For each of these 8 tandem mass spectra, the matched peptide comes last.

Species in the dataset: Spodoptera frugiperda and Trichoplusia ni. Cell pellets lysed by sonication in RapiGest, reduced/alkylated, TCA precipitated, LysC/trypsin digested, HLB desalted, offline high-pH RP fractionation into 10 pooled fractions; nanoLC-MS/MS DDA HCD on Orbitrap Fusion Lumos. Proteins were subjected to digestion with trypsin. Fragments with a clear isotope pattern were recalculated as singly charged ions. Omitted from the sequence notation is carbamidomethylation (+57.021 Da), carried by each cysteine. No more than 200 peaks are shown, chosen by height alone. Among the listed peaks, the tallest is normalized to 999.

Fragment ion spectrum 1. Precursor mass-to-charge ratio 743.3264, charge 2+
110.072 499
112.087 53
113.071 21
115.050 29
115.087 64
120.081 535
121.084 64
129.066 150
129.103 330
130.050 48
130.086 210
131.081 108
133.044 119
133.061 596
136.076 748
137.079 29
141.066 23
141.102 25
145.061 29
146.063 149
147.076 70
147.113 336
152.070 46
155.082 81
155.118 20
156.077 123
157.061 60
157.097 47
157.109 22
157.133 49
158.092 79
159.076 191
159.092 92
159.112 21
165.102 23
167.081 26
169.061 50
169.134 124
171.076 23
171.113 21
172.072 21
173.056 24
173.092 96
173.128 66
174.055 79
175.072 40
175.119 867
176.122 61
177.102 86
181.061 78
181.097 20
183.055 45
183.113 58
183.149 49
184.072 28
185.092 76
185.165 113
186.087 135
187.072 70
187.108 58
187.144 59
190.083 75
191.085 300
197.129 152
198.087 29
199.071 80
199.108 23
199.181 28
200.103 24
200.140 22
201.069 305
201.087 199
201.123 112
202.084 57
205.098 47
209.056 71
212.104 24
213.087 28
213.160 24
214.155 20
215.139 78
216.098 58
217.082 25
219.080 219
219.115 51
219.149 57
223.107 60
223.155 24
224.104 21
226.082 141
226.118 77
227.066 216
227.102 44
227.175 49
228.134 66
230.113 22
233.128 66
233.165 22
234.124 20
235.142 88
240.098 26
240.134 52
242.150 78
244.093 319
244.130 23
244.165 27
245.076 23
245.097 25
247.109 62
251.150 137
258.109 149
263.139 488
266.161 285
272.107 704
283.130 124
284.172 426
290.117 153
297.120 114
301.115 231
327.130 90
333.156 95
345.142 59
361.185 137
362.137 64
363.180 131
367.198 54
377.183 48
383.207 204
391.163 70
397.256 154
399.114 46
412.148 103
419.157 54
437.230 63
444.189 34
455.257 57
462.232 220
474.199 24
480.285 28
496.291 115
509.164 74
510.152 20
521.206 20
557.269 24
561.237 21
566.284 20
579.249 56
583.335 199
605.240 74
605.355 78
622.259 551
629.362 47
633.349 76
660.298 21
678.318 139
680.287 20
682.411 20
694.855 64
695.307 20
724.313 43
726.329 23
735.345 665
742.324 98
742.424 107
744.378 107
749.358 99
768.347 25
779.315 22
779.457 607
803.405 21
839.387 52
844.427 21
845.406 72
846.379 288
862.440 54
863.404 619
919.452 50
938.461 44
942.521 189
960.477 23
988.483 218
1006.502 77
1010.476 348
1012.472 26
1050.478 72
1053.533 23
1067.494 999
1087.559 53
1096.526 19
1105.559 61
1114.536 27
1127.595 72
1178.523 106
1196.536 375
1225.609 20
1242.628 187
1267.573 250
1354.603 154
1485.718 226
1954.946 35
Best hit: MSAEGFQLCTADR
Estimated probability: 99%
Close rivals: none close
Precursor error: -0.4 ppm
Intensity explained: 36%
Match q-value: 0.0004
Annotation:
112.087 Imm-R-NH3
120.081 Imm-F
121.084 Imm-F isotope
133.044 Imm-C(cam)
157.109 y1-H2O
158.092 y1-NH3
175.119 y1
176.122 y1 isotope
191.085 a2
201.069 b2-H2O
219.080 b2
240.098 AEG-H2O internal
258.109 AEG internal
272.107 b3-H2O
290.117 b3
333.156 GFQ internal
345.142 SAEG internal
361.185 y3
391.163 a4
419.157 b4
462.232 y4
605.240 b6-H2O
622.259 y5
735.345 y6
846.379 b8-H2O
863.404 y7
1010.476 y8
1067.494 y9
1178.523 y10-H2O
1196.536 y10
1267.573 y11
1354.603 y12

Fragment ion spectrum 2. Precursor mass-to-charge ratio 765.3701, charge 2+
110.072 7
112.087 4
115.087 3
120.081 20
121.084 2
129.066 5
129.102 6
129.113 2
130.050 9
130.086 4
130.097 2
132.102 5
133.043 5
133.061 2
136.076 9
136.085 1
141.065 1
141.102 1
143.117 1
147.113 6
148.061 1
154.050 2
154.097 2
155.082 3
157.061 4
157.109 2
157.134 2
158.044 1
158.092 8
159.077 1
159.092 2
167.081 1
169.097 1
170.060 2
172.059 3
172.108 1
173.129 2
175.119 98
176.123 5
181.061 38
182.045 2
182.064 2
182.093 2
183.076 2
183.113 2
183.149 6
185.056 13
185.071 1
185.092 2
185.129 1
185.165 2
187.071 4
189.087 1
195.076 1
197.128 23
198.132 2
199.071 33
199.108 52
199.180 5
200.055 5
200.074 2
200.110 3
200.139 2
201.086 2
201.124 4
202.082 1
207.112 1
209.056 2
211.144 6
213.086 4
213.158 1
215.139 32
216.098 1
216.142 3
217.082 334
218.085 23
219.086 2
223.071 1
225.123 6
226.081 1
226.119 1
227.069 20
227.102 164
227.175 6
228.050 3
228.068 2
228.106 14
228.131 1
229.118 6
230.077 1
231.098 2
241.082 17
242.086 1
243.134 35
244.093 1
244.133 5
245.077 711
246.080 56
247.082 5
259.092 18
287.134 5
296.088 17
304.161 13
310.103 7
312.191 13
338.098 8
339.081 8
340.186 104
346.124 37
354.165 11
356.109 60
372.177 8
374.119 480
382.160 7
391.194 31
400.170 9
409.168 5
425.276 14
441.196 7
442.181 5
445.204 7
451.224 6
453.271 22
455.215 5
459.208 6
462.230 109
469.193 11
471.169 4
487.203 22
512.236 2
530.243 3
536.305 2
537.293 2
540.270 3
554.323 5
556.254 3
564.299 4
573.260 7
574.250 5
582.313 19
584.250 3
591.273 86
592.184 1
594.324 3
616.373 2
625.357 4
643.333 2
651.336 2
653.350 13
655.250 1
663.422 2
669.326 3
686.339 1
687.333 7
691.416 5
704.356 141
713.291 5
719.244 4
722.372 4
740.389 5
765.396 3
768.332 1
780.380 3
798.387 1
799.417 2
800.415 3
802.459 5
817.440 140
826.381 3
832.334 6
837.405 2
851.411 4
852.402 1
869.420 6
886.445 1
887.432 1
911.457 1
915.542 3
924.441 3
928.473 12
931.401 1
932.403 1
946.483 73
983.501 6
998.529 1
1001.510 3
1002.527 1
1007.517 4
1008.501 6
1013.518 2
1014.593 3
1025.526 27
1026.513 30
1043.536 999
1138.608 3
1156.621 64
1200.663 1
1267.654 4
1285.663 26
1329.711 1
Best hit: DEELPEILEASER
Estimated probability: 99%
Close rivals: none close
Precursor error: -0.0 ppm
Intensity explained: 89%
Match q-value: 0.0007
Annotation:
112.087 Imm-R-NH3
129.113 Imm-R
141.065 AS-H2O internal
157.109 y1-H2O
158.092 y1-NH3
159.077 AS internal
175.119 y1
176.123 y1 isotope
183.076 EA-H2O internal
183.149 LP-CO internal
199.108 PE-CO internal
199.180 IL-CO internal
201.086 EA internal
211.144 LP internal
215.139 EL-CO internal
216.142 EL-CO internal isotope
217.082 a2
218.085 a2 isotope
219.086 a2 2nd isotope
225.123 EL-H2O internal
227.069 b2-H2O
227.102 PE internal
227.175 IL internal
231.098 EE-CO internal
241.082 EE-H2O internal
242.086 EE-H2O internal isotope
243.134 EL internal
245.077 b2
246.080 b2 isotope
247.082 b2 2nd isotope
259.092 EE internal
287.134 y2-NH3
304.161 y2
340.186 ELP internal
346.124 a3
354.165 EEL-H2O internal
356.109 b3-H2O
372.177 EEL internal
374.119 b3
391.194 y3
445.204 y4-NH3
453.271 LPEI internal
459.208 a4
462.230 y4
469.193 b4-H2O
487.203 b4
573.260 y5-H2O
574.250 y5-NH3
582.313 PEILE internal
584.250 b5
591.273 y5
643.333 y11++
653.350 PEILEA internal
686.339 y6-H2O
687.333 y6-NH3
704.356 y6
713.291 b6
798.387 a7
800.415 y7-NH3
817.440 y7
826.381 b7
928.473 y8-H2O
946.483 y8
1025.526 y9-H2O
1026.513 y9-NH3
1043.536 y9
1138.608 y10-H2O
1156.621 y10
1267.654 y11-H2O
1285.663 y11

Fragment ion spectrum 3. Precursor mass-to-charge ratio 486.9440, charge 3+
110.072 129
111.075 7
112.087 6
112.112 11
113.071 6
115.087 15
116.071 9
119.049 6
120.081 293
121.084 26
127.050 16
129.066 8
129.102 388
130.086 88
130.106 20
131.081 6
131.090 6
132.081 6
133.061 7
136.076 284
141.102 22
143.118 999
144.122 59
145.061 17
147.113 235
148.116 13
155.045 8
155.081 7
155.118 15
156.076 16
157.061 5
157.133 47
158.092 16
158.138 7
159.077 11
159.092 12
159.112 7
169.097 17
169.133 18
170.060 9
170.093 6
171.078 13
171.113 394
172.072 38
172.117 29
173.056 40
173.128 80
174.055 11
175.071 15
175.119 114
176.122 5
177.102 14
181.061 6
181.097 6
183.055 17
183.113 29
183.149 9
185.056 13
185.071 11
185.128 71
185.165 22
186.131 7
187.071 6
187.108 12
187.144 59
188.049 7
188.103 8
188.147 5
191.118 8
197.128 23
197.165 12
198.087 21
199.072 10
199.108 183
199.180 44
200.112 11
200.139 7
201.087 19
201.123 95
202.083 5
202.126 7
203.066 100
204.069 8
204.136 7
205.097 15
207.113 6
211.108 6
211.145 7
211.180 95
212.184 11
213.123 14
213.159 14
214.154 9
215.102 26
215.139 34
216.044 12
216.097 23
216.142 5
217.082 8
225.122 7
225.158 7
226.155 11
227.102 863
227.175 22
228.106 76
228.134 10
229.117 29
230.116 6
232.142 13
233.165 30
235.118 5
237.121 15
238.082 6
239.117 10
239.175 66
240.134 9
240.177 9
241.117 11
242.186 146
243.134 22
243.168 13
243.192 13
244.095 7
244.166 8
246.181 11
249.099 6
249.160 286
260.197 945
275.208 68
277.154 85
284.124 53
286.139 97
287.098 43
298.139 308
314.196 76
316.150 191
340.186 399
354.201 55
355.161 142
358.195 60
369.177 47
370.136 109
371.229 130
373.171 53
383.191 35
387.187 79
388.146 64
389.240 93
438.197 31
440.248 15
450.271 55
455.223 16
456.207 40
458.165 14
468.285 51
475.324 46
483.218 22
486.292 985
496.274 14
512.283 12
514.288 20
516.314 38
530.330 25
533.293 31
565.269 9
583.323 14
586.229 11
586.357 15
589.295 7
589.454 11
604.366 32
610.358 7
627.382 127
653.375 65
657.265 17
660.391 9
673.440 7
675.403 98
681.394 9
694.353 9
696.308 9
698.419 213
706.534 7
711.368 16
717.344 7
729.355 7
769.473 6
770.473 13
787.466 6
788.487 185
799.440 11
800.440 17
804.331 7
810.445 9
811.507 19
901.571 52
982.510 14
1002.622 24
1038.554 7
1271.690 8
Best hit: GIDGNTILAESLKK
Estimated probability: 99%
Close rivals: none close
Precursor error: +0.8 ppm
Intensity explained: 25%
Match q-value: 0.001
Annotation:
129.102 y1-H2O
130.086 y1-NH3
130.106 y1-H2O isotope
131.090 y1-NH3 isotope
143.118 a2
144.122 a2 isotope
147.113 y1
148.116 y1 isotope
171.113 b2
172.117 b2 isotope
275.208 y2
286.139 b3
287.098 DGN internal
388.146 DGNT internal
475.324 y4
586.357 y5-H2O
604.366 y5
675.403 y6
770.473 y7-H2O
788.487 y7
901.571 y8
1002.622 y9
1271.690 y12-NH3

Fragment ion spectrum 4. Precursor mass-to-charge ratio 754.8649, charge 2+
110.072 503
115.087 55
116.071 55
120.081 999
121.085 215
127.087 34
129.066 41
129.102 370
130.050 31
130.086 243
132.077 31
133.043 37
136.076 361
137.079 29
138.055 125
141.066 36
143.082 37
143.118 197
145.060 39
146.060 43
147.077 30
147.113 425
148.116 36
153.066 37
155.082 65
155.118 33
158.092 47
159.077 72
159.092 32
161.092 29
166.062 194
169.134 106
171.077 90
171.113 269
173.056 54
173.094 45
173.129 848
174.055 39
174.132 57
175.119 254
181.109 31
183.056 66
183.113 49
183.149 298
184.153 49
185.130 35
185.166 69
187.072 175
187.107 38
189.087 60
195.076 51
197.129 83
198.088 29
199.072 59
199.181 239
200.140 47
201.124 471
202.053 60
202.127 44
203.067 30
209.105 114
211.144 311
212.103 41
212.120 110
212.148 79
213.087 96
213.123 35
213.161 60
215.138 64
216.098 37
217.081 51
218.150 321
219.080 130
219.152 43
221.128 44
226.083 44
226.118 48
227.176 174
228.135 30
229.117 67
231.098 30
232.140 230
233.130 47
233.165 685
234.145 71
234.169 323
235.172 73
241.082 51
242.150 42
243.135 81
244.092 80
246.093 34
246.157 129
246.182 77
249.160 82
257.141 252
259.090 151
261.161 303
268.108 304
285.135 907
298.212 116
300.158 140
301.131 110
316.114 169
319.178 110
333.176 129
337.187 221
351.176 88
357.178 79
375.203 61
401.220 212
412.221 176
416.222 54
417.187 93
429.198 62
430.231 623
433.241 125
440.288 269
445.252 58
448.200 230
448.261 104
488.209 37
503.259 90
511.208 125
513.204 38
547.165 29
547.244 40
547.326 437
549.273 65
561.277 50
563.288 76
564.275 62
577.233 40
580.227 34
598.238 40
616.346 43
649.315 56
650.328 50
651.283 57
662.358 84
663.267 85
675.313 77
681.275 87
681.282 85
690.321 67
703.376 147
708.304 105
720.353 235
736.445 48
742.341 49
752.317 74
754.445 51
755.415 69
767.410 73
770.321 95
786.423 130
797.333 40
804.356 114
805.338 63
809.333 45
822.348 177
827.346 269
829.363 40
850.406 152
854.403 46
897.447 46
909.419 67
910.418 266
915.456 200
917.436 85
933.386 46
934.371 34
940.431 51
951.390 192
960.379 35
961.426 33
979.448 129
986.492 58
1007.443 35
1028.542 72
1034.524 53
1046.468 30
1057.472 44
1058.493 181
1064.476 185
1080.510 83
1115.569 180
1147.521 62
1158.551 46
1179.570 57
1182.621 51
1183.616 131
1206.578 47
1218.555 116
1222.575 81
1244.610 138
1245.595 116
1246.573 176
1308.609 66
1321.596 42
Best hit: TVESLEM(ox)SLQEAR
Estimated probability: 90%
Close rivals: none close
Precursor error: -2.4 ppm
Intensity explained: 13%
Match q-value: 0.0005
Annotation:
158.092 y1-NH3
173.129 a2
174.132 a2 isotope
175.119 y1
183.113 b2-H2O
201.124 b2
202.127 b2 isotope
246.157 y2
375.203 y3
503.259 y4
616.346 y5
703.376 y6
850.406 y7
915.456 y8-CH4SO
979.448 y8
1028.542 y9-CH4SO
1115.569 y10-CH4SO
1179.570 y10
1244.610 y11-CH4SO
1308.609 y11

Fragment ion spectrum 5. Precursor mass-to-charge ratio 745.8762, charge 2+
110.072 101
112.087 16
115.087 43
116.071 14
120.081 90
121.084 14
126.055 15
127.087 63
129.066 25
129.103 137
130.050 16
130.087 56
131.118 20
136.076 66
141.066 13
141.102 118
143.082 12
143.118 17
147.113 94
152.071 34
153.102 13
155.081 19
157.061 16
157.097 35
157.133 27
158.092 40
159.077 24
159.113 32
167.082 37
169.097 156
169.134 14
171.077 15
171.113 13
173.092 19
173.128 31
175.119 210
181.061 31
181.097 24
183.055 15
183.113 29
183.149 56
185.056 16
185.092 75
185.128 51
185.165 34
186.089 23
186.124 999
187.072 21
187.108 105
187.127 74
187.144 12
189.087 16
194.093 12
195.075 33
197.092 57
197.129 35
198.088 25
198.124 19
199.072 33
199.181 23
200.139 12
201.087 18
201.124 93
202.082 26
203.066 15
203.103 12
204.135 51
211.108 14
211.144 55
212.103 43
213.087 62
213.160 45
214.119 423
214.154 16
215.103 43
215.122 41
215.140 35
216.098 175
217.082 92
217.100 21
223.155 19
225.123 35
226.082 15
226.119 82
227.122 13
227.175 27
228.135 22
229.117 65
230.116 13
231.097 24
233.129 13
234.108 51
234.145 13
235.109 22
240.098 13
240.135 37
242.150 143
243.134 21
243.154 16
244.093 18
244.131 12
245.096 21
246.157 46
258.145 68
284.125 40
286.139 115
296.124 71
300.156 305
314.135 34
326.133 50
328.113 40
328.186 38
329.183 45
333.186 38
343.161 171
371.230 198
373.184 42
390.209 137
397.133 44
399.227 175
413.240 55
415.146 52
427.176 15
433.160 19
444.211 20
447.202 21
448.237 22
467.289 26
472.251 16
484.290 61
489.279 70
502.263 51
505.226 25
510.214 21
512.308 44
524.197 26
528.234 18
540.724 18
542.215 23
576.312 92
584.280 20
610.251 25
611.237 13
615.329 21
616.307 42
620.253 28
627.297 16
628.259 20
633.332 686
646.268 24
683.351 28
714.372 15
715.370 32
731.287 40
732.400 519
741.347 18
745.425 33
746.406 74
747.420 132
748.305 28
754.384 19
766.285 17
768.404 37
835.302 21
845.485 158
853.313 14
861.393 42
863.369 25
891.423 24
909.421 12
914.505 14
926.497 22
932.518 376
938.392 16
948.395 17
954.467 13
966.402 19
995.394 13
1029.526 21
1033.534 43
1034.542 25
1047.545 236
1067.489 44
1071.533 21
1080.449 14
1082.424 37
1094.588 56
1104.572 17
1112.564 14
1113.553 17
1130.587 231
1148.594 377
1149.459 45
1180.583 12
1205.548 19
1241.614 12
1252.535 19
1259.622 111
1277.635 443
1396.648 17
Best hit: NVETDSLVGSVGSAR
Estimated probability: 99%
Close rivals: none close
Precursor error: +0.4 ppm
Intensity explained: 59%
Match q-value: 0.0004
Annotation:
112.087 Imm-R-NH3
129.103 VG-CO internal
141.066 SA-H2O internal
157.097 VG internal
158.092 y1-NH3
159.077 SA internal
159.113 SV-CO internal
169.097 SV-H2O internal
173.128 SL-CO internal
175.119 y1
183.113 SL-H2O internal
185.056 DS-H2O internal
185.165 LV-CO internal
186.124 a2
187.108 SV internal
187.127 a2 isotope
189.087 TD-CO internal
197.092 b2-NH3
198.088 GSA-H2O internal
199.072 TD-H2O internal
201.124 SL internal
203.066 DS internal
203.103 ET-CO internal
211.108 VE-H2O internal
213.087 ET-H2O internal
213.160 LV internal
214.119 b2
215.122 b2 isotope
216.098 GSA internal
217.082 TD internal
217.100 GSA internal isotope
226.119 VGS-H2O internal
227.122 VGS-H2O internal isotope
229.117 VE internal
231.097 ET internal
244.131 VGS internal
246.157 y2
326.133 b3-NH3
333.186 y3
343.161 b3
373.184 y4-NH3
390.209 y4
433.160 ETDS internal
444.211 b4
472.251 y5-NH3
489.279 y5
542.215 b5-NH3
576.312 y6
616.307 y7-NH3
628.259 b6-H2O
633.332 y7
646.268 b6
715.370 y8-NH3
732.400 y8
741.347 b7-H2O
845.485 y9
914.505 y10-H2O
932.518 y10
1029.526 y11-H2O
1047.545 y11
1130.587 y12-H2O
1148.594 y12
1259.622 y13-H2O
1277.635 y13

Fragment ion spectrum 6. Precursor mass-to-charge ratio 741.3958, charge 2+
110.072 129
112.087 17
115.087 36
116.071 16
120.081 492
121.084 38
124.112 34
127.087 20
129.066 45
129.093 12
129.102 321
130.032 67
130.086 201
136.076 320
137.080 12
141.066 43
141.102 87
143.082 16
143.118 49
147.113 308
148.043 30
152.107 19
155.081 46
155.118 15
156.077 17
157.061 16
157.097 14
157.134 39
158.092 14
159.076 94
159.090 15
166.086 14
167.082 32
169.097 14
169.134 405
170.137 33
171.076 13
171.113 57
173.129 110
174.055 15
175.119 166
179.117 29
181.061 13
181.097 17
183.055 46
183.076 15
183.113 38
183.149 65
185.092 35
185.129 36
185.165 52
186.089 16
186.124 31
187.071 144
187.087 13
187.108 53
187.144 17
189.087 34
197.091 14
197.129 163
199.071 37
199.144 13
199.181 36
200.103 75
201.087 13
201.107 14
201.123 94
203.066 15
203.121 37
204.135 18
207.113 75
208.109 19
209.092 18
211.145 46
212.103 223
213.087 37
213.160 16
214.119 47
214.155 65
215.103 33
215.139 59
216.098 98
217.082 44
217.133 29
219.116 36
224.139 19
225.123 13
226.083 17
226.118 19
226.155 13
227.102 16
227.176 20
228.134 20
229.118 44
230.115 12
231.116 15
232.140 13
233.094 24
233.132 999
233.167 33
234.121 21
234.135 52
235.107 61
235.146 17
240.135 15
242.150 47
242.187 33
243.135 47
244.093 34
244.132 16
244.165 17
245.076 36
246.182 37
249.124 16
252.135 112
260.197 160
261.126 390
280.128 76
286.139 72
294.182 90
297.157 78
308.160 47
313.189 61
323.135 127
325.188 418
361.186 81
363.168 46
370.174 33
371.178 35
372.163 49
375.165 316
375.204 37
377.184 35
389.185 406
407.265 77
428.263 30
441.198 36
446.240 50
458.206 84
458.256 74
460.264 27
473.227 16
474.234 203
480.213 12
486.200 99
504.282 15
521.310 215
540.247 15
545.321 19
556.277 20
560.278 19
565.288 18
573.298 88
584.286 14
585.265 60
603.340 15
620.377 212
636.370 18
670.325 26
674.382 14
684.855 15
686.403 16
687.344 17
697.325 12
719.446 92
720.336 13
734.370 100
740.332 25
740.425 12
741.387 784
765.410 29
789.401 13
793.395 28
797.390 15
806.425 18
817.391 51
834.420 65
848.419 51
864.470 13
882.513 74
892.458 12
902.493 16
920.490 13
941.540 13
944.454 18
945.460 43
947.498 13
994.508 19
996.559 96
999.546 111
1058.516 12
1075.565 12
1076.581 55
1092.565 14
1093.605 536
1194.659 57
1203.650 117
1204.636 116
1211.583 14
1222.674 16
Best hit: M(ox)IQPNYVVNFLK
Estimated probability: 99%
Close rivals: none close
Precursor error: +1.5 ppm
Intensity explained: 50%
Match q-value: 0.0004
Annotation:
120.081 Imm-F
121.084 Imm-F isotope
129.102 y1-H2O
130.086 y1-NH3
136.076 Imm-Y
137.080 Imm-Y isotope
147.113 y1
186.124 VN-CO internal
197.129 b2-CH4SO
199.144 VV internal
212.103 PN internal
214.119 VN internal
214.155 IQ-CO internal
226.118 QP internal
233.132 a2
234.135 a2 isotope
242.150 IQ internal
242.187 y2-H2O
260.197 y2
261.126 b2
313.189 VVN internal
325.188 b3-CH4SO
361.186 VNF internal
371.178 b3-H2O
372.163 b3-NH3
375.165 PNY internal
375.204 NFL internal
377.184 NYV internal
389.185 b3
407.265 y3
474.234 PNYV internal
504.282 y4-NH3
521.310 y4
620.377 y5
687.344 PNYVVN internal
719.446 y6
882.513 y7
944.454 b8-NH3
996.559 y8
1076.581 y9-NH3
1093.605 y9
1204.636 y10-NH3

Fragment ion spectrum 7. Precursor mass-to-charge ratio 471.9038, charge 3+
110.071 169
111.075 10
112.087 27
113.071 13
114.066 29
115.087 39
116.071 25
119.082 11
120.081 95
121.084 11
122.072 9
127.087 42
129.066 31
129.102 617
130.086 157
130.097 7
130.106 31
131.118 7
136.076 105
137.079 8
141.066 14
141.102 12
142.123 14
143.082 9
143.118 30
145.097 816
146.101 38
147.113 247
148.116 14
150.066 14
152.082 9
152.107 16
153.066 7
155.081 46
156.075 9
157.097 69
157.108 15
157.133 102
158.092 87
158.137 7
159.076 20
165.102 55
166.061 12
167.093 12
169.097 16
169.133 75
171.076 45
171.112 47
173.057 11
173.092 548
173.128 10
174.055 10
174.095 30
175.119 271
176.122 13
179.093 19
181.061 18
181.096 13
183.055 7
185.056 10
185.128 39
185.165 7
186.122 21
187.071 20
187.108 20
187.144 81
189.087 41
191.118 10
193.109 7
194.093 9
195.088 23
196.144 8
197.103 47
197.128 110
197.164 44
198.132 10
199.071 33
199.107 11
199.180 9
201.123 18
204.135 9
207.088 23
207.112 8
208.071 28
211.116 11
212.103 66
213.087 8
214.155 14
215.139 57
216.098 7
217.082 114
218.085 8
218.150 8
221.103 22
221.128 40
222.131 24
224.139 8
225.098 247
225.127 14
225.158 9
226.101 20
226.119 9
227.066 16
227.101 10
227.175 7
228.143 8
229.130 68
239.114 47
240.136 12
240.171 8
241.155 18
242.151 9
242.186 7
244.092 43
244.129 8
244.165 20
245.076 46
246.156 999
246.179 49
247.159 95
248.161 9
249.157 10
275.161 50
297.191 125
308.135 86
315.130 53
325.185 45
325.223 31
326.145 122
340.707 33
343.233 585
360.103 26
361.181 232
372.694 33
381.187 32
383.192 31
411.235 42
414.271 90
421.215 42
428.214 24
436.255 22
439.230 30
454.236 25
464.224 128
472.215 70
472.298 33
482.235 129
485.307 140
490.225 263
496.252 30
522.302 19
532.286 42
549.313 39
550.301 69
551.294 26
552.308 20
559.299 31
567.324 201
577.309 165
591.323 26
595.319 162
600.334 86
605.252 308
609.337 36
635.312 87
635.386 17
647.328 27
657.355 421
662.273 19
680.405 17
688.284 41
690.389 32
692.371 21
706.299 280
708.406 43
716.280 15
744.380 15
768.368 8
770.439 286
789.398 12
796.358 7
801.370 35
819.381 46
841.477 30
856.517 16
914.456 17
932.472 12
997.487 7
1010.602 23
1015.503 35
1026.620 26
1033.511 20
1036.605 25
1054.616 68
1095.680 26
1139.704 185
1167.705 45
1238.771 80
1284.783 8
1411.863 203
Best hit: GVSHTILTDEDAR
Estimated probability: 99%
Close rivals: none close
Precursor error: -0.0 ppm
Intensity explained: 39%
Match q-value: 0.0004
Annotation:
110.071 Imm-H
111.075 Imm-H isotope
112.087 Imm-R-NH3
129.102 a2
130.106 a2 isotope
157.097 b2
157.108 y1-H2O
158.092 y1-NH3
175.119 y1
176.122 y1 isotope
181.096 y3++
226.119 b3-H2O
228.143 y2-H2O
229.130 y2-NH3
244.129 b3
246.156 y2
247.159 y2 isotope
248.161 y2 2nd isotope
308.135 SHT-H2O internal
326.145 SHT internal
360.103 DED internal
361.181 y3
381.187 b4
439.230 SHTI internal
464.224 b5-H2O
472.215 y4-H2O
482.235 b5
490.225 y4
567.324 a6
577.309 b6-H2O
595.319 b6
605.252 y5
680.405 a7
688.284 y6-H2O
690.389 b7-H2O
706.299 y6
708.406 b7
801.370 y7-H2O
819.381 y7
914.456 y8-H2O
932.472 y8
1015.503 y9-H2O
1033.511 y9

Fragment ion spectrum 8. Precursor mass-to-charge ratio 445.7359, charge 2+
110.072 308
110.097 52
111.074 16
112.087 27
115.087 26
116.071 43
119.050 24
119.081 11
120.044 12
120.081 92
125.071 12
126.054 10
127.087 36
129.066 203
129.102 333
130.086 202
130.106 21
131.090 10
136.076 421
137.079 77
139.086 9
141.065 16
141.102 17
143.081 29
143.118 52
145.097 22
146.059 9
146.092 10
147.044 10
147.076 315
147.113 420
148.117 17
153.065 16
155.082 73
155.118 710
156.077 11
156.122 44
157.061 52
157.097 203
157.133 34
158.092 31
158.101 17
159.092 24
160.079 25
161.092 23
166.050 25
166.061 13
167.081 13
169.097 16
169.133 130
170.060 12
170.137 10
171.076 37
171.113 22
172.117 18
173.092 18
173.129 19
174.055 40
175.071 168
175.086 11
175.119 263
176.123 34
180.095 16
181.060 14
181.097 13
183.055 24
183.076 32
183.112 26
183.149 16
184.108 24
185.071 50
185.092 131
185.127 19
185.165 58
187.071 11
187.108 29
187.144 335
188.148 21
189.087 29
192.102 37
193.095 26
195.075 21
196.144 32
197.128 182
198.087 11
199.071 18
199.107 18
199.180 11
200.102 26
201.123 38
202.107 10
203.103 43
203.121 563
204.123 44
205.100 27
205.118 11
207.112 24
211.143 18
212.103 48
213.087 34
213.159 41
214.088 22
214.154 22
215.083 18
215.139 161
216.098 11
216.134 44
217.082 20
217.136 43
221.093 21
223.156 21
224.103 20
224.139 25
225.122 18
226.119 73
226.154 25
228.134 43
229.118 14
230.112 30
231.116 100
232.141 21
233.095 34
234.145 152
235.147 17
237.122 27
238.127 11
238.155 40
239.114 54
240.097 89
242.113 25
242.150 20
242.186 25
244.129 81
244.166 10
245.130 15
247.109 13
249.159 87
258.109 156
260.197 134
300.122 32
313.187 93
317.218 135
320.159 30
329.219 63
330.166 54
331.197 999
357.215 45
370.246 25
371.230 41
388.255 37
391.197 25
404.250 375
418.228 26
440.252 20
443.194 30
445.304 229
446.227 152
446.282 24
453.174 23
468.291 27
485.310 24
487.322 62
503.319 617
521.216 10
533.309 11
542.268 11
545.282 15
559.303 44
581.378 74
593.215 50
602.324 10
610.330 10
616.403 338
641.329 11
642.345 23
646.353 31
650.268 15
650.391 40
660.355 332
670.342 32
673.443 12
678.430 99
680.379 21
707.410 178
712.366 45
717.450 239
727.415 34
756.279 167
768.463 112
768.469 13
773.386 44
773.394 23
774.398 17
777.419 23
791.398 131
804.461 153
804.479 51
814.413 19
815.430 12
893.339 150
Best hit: VMTLDPSK
Estimated probability: 98%
Close rivals: none close
Precursor error: -0.7 ppm
Intensity explained: 25%
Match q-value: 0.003
Annotation:
129.102 y1-H2O
130.086 y1-NH3
130.106 y1-H2O isotope
131.090 y1-NH3 isotope
147.113 y1
148.117 y1 isotope
203.121 a2
204.123 a2 isotope
216.134 y2-H2O
231.116 b2
234.145 y2
235.147 y2 isotope
313.187 y3-H2O
330.166 TLD internal
331.197 y3
542.268 b5-H2O
559.303 y5
642.345 y6-H2O
660.355 y6
773.386 y7-H2O
791.398 y7